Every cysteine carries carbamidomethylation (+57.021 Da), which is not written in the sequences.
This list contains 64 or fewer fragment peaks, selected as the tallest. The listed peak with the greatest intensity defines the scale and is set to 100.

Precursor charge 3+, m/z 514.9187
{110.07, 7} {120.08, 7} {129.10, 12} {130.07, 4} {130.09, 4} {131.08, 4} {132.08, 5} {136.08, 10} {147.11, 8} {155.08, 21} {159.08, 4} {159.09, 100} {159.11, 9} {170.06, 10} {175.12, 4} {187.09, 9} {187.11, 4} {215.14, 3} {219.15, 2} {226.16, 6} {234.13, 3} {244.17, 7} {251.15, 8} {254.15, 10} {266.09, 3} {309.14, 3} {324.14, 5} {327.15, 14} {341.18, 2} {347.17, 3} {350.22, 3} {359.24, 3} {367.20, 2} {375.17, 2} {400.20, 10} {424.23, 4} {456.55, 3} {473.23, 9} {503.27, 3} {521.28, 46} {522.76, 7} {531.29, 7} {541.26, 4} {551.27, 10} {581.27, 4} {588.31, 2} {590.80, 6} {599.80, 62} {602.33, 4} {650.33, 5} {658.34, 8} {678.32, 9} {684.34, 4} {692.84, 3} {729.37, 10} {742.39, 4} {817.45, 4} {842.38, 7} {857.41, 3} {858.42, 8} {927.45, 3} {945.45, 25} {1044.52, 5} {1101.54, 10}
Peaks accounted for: y1 147.11, y3 367.20, y4 424.23, y5 521.28, y6 658.34, y7 729.37, y8 858.42, y9 945.45, y9++ 473.23, y10 1044.52, y10++ 522.76, y11 1101.54, y11++ 551.27, y12++ 599.80, y12+++ 400.20, y13++ 692.84, b2 159.08, y1-H2O 129.10, y1-NH3 130.09, y9-H2O 927.45, y12-H2O++ 590.80, b3-H2O 327.15, a2 131.08, int PG 155.08, int VS 187.11, int PGV 254.15, int PGVS 341.18, int PGGY 375.17, int PGVSEA 541.26, imm H 110.07, imm Y 136.08, imm W 159.09
Proposed peptide: GTWPGVSEAHPGGYK (0.99)
Molecular formula: C70H99N19O21
Error: +5.2 ppm
Protein: Fibroleukin (FGL2, Q14314)
Position in protein: 408-422
Taxon: Homo sapiens
Precursor neutral mass: 1541.734 Da

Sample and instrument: Source organism: Homo sapiens. Ions fragmented via HCD.